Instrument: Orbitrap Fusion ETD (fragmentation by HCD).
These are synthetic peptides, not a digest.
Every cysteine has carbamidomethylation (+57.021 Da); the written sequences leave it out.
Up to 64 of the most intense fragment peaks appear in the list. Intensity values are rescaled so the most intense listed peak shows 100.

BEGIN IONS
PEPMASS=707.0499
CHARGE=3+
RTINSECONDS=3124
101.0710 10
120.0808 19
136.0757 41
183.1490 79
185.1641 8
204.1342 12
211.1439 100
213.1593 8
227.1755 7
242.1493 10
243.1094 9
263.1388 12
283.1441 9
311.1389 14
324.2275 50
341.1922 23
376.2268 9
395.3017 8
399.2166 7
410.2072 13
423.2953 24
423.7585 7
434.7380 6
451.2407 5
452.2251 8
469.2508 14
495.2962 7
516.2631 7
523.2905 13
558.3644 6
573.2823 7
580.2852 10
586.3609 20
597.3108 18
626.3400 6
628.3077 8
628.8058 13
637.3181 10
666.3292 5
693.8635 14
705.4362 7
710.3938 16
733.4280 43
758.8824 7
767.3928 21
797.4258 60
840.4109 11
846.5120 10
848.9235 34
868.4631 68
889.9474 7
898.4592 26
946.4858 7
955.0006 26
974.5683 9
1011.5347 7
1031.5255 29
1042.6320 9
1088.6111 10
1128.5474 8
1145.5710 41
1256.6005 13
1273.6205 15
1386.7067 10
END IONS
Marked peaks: 211.1439: b_2 | 183.1490: a_2 | 868.4631: y_8 | 797.4258: y_7 | 324.2275: b_3 | 733.4280: b_6 | 1145.5710: y_10 | 136.0757: immonium Y | 848.9235: y_14 2+ | 1031.5255: y_9 | 955.0006: y_16 2+ | 898.4592: y_15 2+ | 423.2953: b_4 | 341.1922: y_3 | 767.3928: y_13 2+ | 586.3609: b_5 | 120.0808: immonium F | 597.3108: y_5 | 710.3938: y_6 | 1273.6205: y_11 | 693.8635: y_12 2+ | 469.2508: y_4 | 311.1389: internal YF | 628.8058: y_11-NH3 2+ | 523.2905: internal IVYF | 410.2072: internal VYF | 1256.6005: y_11-NH3 | 263.1388: internal VY | 204.1342: y_2 | 840.4109: y_14-NH3 2+ | 242.1493: internal LQ | 101.0710: immonium Q | 846.5120: b_7 | 1386.7067: y_12 | 1088.6111: b_9 | 637.3181: y_11 2+ | 580.2852: y_5-NH3 | 974.5683: b_8 | 376.2268: internal IVY | 283.1441: internal YF-CO | 243.1094: internal QN | 628.3077: y_11-H2O 2+ | 1128.5474: y_10-NH3 | 395.3017: a_4 | 213.1593: internal IV | 452.2251: y_4-NH3 | 185.1641: internal IV-CO | 946.4858: y_16-NH3 2+ | 758.8824: y_13-NH3 2+ | 399.2166: y_7 2+ | 1011.5347: y_17 2+ | 227.1755: internal LI | 573.2823: y_10 2+ | 516.2631: y_9 2+ | 705.4362: a_6 | 889.9474: y_15-NH3 2+ | 434.7380: y_8 2+ | 558.3644: a_5 | 451.2407: y_4-H2O
Peptide: PLIVYFLQNYASLQQHGK (prob. 99%)
Formula: C100H151N25O26
Theoretical neutral mass: 2118.1262 Da
Backbone bonds with an ion: 16 of 17